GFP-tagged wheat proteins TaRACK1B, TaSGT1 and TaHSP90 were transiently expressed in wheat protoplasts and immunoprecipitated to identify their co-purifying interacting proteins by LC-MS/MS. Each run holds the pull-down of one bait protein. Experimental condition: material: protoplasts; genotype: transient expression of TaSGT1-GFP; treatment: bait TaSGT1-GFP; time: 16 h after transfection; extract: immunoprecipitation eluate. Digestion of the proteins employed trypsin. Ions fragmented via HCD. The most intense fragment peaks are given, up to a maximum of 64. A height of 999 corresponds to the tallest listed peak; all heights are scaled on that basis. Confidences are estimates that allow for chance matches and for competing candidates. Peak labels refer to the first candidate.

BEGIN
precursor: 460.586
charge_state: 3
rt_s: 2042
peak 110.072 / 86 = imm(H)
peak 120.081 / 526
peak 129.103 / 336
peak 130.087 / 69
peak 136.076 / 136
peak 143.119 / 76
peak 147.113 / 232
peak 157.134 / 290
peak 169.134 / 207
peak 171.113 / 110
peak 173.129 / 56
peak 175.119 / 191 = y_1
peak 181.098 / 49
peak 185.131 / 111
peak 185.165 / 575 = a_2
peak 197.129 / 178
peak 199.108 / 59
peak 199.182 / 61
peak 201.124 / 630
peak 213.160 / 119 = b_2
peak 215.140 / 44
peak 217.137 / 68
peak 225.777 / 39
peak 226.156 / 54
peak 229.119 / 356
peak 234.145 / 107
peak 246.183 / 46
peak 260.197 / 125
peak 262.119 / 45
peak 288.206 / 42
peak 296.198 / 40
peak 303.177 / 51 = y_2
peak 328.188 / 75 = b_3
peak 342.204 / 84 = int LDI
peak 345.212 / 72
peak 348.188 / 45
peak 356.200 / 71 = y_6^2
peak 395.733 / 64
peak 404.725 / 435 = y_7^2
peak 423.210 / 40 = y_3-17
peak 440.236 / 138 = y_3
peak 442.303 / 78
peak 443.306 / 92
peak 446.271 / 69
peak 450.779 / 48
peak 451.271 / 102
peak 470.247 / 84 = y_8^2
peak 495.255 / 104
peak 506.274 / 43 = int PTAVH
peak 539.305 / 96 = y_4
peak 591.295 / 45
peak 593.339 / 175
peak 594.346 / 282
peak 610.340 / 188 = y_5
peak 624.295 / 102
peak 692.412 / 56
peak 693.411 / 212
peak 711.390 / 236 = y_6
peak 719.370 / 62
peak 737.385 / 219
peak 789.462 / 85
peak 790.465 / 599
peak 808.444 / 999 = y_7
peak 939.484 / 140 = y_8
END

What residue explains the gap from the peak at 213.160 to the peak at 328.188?
Here the gap is 115.028, a match for aspartate (D) with its residue mass of 115.027.

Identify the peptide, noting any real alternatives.
VLDIMPTAVHQR
Match confidence: confident

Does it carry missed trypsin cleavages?
It has none.